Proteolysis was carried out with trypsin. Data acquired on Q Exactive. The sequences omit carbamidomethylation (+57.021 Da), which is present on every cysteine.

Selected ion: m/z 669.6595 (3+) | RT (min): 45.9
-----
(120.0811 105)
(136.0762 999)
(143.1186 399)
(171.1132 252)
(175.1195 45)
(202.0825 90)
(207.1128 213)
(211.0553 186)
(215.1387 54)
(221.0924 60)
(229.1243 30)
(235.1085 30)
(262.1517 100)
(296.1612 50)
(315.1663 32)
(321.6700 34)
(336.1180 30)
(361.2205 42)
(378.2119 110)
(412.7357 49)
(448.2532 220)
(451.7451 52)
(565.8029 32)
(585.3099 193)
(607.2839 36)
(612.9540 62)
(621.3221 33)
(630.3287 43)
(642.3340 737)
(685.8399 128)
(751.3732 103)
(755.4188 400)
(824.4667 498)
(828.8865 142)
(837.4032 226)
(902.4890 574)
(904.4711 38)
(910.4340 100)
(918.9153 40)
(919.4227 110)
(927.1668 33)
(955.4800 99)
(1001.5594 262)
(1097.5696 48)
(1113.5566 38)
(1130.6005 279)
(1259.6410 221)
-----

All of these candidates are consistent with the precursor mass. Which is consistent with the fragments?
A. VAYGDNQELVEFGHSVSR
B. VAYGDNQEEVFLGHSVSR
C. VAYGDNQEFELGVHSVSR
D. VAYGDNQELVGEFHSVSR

VAYGDNQEEVFLGHSVSR, listed as B. Series b and y, matched ions: 15 for A, 19 for B, 13 for C and 13 for D.

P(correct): 99%
Annotation:
  175.1195 y1
  262.1517 y2
  361.2205 y3
  448.2532 y4
  585.3099 y5
  642.3340 y6
  321.6700 y6++
  755.4188 y7
  378.2119 y7++
  902.4890 y8
  451.7451 y8++
  1001.5594 y9
  1130.6005 y10
  565.8029 y10++
  1259.6410 y11
  630.3287 y11++
  751.3732 y13++
  837.4032 y15++
  612.9540 y16+++
  171.1132 b2
  621.3221 y11-H2O++
  685.8399 y12-NH3++
  828.8865 y15-NH3++
  143.1186 a2
  207.1128 internal AY-CO
  221.0924 internal YG
  235.1085 internal AY
  336.1180 internal YGD
  120.0811 immonium F
  136.0762 immonium Y